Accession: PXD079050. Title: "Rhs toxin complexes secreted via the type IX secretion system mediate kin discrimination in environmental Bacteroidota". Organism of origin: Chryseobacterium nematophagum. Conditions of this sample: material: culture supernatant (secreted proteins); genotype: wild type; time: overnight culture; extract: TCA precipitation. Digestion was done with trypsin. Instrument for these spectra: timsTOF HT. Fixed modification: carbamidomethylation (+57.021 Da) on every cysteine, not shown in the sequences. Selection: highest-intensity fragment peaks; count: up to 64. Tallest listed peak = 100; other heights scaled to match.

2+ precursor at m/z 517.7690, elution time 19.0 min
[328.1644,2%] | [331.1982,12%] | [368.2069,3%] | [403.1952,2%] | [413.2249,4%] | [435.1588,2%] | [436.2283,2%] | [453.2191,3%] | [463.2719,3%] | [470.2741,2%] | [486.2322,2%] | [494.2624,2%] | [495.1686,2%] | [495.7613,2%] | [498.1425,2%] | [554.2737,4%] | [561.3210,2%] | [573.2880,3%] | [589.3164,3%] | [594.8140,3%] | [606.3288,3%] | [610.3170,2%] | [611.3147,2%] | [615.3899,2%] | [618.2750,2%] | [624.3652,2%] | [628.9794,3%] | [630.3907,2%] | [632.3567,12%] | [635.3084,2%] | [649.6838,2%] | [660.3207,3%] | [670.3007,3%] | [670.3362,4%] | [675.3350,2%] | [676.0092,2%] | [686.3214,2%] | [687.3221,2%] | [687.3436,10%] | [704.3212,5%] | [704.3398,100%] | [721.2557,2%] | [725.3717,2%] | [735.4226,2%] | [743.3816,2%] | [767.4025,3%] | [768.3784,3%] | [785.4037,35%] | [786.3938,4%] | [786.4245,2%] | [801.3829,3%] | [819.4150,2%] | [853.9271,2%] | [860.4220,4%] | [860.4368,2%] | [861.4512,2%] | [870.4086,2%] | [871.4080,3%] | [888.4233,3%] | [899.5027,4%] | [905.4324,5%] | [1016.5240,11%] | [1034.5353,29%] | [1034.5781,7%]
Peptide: IRMSTDPSK (probable, 85%); alternatively something else (outside chance, 15%)
Modifications: none
Calculated mass: 1033.5226 Da
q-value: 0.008
Protein: DUF4843 domain-containing protein (D1632_03605, A0A3M7LHJ0)
Organism: Chryseobacterium nematophagum
Peak annotations:
[328.1644,2%] ? | [331.1982,12%] y3 | [368.2069,3%] ? | [403.1952,2%] ? | [413.2249,4%] ? | [435.1588,2%] ? | [436.2283,2%] ? | [453.2191,3%] ? | [463.2719,3%] ? | [470.2741,2%] ? | [486.2322,2%] ? | [494.2624,2%] ? | [495.1686,2%] ? | [495.7613,2%] ? | [498.1425,2%] ? | [554.2737,4%] ? | [561.3210,2%] a5 | [573.2880,3%] ? | [589.3164,3%] b5 | [594.8140,3%] ? | [606.3288,3%] ? | [610.3170,2%] ? | [611.3147,2%] ? | [615.3899,2%] ? | [618.2750,2%] ? | [624.3652,2%] ? | [628.9794,3%] ? | [630.3907,2%] ? | [632.3567,12%] ? | [635.3084,2%] ? | [649.6838,2%] ? | [660.3207,3%] ? | [670.3007,3%] ? | [670.3362,4%] ? | [675.3350,2%] ? | [676.0092,2%] ? | [686.3214,2%] b6-H2O | [687.3221,2%] ? | [687.3436,10%] ? | [704.3212,5%] ? | [704.3398,100%] b6 | [721.2557,2%] ? | [725.3717,2%] ? | [735.4226,2%] ? | [743.3816,2%] ? | [767.4025,3%] ? | [768.3784,3%] ? | [785.4037,35%] ? | [786.3938,4%] ? | [786.4245,2%] ? | [801.3829,3%] ? | [819.4150,2%] ? | [853.9271,2%] ? | [860.4220,4%] ? | [860.4368,2%] ? | [861.4512,2%] ? | [870.4086,2%] b8-H2O | [871.4080,3%] ? | [888.4233,3%] b8 | [899.5027,4%] ? | [905.4324,5%] ? | [1016.5240,11%] ? | [1034.5353,29%] prec | [1034.5781,7%] ?